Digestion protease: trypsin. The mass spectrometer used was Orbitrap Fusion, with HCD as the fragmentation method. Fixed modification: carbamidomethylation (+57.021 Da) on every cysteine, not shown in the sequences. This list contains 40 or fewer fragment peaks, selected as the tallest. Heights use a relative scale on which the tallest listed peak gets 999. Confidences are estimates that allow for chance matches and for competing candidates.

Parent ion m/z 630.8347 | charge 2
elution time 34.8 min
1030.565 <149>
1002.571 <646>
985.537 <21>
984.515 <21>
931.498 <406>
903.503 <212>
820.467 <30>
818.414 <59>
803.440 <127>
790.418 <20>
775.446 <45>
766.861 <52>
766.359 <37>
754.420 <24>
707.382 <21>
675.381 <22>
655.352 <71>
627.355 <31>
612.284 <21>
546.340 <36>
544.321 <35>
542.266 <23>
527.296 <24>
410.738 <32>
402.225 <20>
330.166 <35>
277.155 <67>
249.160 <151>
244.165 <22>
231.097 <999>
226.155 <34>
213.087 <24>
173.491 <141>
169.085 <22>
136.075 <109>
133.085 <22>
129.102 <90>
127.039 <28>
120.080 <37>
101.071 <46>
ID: LYLREQQVPD (0.99)
Chemical formula: C56H89N15O18
Precursor mass error: +3.0 ppm
Bond coverage: 6 of 9
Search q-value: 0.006
Observed mass: 1259.655 Da
Residues the ladder does not order: L1-Y2, L3-R4, P9-D10
Fragment assignments:
1030.565 <149> "b8"
1002.571 <646> "a8"
985.537 <21> "?"
984.515 <21> "y8"
931.498 <406> "b7"
903.503 <212> "a7"
820.467 <30> "?"
818.414 <59> "?"
803.440 <127> "b6"
790.418 <20> "?"
775.446 <45> "a6"
766.861 <52> "?"
766.359 <37> "?"
754.420 <24> "?"
707.382 <21> "?"
675.381 <22> "b5"
655.352 <71> "?"
627.355 <31> "?"
612.284 <21> "?"
546.340 <36> "b4"
544.321 <35> "?"
542.266 <23> "REQQ internal"
527.296 <24> "LREQ internal"
410.738 <32> "?"
402.225 <20> "b6²⁺"
330.166 <35> "y3"
277.155 <67> "b2"
249.160 <151> "a2"
244.165 <22> "?"
231.097 <999> "y2"
226.155 <34> "?"
213.087 <24> "y2-H2O"
173.491 <141> "?"
169.085 <22> "?"
136.075 <109> "Imm-Y"
133.085 <22> "?"
129.102 <90> "?"
127.039 <28> "?"
120.080 <37> "?"
101.071 <46> "Imm-Q"